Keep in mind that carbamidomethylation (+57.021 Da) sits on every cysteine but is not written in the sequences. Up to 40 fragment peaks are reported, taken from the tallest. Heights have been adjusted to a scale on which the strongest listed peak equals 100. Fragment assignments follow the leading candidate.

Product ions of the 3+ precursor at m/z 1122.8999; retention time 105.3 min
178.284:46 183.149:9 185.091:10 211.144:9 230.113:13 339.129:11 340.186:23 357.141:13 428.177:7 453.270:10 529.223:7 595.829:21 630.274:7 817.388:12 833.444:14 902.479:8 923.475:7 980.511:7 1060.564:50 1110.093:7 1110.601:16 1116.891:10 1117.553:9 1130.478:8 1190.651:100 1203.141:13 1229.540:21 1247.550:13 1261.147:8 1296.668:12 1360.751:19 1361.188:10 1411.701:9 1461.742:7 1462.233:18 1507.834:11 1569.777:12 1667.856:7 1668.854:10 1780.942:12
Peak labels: 833.444 y7, 980.511 y8, 1190.651 y10, 595.829 y10++, 1360.751 y12, 1507.834 y13, 1667.856 y14, 1780.942 y15, 1060.564 y18++, 1110.093 y19++, 1203.141 y20++, 1461.742 y25++, 230.113 b2, 1247.550 b12, 357.141 b4-NH3, 428.177 b5-NH3, 529.223 b6-NH3, 630.274 b7-NH3, 1130.478 b11-H2O, 1229.540 b12-H2O, 1116.891 prec-H2O+++, 183.149 int(PL-CO), 211.144 int(PL), 340.186 int(PLE), 453.270 int(PLEL), 1110.601 y19++ iso1, 1462.233 y25++ iso1, 1668.854 y14 iso1
Rank 1: QTSGATTEADWVPLELCFGIPLFSSELNRK
Reliability: fairly high
Formula: C150H232N38O48S; Mass error: +5.2 ppm

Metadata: The specimen is from Homo sapiens. Recorded for this sample: strain: U2OS; material: cells; genotype: overexpression of TMEM55B-GFP; extract: GFP immunoprecipitation, gel bands. The peptides result from digestion with trypsin. Tandem mass spectra were obtained on Orbitrap Fusion Lumos by means of HCD fragmentation.